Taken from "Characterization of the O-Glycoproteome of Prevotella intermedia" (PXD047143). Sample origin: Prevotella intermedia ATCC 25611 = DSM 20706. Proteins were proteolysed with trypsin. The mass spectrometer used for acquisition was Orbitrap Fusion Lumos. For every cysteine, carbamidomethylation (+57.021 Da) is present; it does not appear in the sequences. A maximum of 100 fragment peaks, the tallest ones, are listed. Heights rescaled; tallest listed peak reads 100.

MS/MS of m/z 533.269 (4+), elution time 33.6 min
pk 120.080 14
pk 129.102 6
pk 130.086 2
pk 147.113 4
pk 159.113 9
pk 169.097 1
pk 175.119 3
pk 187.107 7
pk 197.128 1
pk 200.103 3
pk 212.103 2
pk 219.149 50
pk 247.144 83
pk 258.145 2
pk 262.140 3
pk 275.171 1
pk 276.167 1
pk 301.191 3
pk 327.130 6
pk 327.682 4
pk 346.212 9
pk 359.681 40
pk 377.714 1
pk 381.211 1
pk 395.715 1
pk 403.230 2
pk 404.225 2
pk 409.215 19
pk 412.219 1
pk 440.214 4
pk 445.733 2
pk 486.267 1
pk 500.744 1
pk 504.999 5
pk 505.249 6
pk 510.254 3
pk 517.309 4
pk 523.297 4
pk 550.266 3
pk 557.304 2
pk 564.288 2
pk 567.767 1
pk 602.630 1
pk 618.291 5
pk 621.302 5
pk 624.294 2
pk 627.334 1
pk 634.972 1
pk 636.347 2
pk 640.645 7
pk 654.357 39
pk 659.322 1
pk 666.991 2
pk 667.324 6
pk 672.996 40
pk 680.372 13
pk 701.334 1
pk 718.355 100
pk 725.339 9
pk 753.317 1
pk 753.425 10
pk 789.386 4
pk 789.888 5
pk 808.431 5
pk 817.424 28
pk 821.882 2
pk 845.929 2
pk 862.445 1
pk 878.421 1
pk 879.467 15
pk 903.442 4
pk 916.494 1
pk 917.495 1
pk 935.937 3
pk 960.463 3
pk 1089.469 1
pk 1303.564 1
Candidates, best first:
1. IPNDLKDVTDEERETIDK: secure, 99%
Elemental formula: C89H148N24O36
Bonds covered: 14 of 17
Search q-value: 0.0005
Residues the ladder does not order: D7-V8, R13-T15
Labelled peaks:
- 672.996: y17+++
- 725.339: y12++
- 640.645: y16+++
- 505.249: y17++++ iso1
- 129.102: y1-H2O
- 504.999: y17++++
- 789.888: y13++ iso1
- 618.291: y10++
- 789.386: y13++
- 147.113: y1
- 903.442: y15++
- 440.214: b4
- 960.463: y16++
- 262.140: y2
- 510.254: y8++
- 845.929: y14++
- 564.288: y14+++
- 130.086: y1-NH3
- 445.733: y7++
- 878.421: b15++
- 412.219: a4
- 602.630: y15+++
- 567.767: y9++
- 381.211: y6++
Likely interfering peptide: FVVPAM(ox)VER (2+, m/z 532.28): y1 175.119, b2 247.144, b3 346.212, y3 403.230, y4 550.266, y5 621.302, y6 718.355, y7 817.424, y8 916.494